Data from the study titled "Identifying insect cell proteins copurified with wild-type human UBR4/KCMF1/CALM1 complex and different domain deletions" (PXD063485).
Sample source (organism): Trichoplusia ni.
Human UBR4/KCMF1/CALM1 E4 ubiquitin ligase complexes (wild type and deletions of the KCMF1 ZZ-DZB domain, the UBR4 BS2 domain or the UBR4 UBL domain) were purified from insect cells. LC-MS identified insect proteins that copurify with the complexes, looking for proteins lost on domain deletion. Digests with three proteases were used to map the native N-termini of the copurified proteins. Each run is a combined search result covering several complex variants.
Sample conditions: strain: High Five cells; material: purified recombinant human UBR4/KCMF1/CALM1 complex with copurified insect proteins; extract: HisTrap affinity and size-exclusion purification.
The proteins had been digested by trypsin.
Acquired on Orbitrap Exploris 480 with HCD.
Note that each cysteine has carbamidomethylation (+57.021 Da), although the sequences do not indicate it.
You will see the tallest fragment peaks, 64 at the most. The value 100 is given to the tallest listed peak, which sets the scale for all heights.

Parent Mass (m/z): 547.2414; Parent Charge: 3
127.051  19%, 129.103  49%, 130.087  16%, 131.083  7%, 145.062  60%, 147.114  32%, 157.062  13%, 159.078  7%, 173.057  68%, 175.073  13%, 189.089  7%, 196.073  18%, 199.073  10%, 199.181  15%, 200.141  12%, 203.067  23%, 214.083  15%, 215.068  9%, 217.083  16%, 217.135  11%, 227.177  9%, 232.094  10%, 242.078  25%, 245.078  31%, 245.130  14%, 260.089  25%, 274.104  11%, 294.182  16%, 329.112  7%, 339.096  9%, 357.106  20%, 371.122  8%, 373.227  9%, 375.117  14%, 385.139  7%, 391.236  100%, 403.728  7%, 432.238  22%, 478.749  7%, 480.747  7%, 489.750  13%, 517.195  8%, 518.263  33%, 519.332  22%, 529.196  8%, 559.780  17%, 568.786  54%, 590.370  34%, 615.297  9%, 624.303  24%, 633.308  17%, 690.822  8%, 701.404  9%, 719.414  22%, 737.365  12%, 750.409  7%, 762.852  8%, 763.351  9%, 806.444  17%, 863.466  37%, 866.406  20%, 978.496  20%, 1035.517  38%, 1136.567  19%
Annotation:
* 147.114 = y1
* 294.182 = y2
* 391.236 = y3
* 519.332 = y4
* 590.370 = y5
* 719.414 = y6
* 806.444 = y7
* 403.728 = y7^2+
* 863.466 = y8
* 432.238 = y8^2+
* 978.496 = y9
* 489.750 = y9^2+
* 1035.517 = y10
* 518.263 = y10^2+
* 1136.567 = y11
* 568.786 = y11^2+
* 633.308 = y12^2+
* 690.822 = y13^2+
* 762.852 = y15^2+
* 173.057 = b2
* 260.089 = b3
* 375.117 = b4
* 129.103 = y1-H2O
* 130.087 = y1-NH3
* 373.227 = y3-H2O
* 701.404 = y6-H2O
* 480.747 = y9-H2O^2+
* 559.780 = y11-H2O^2+
* 624.303 = y12-H2O^2+
* 242.078 = b3-H2O
* 357.106 = b4-H2O
* 145.062 = a2
* 232.094 = a3
* 131.083 = int(TG-CO)
* 159.078 = int(TG)
* 175.073 = int(SD-CO)
* 189.089 = int(SE-CO)
* 199.073 = int(SE-H2O)
* 200.141 = int(AK)
* 203.067 = int(SD)
* 217.083 = int(SE)
* 217.135 = int(PF-CO)
* 245.078 = int(DE)
* 245.130 = int(PF)
* 274.104 = int(TGD)
* 763.351 = y15^2+ M+1
Sequence: N[Deamidated]GSDETGDGSEAKPFK (high, 99%)
Mods: deamidation on N1 | Calculated monoisotopic mass: 1638.7009 Da | Error: +0.9 ppm | Bonds covered: 15 of 15 | Taxon: Trichoplusia ni | Precursor neutral mass: 1638.702 Da | Residues whose order the peaks leave open: none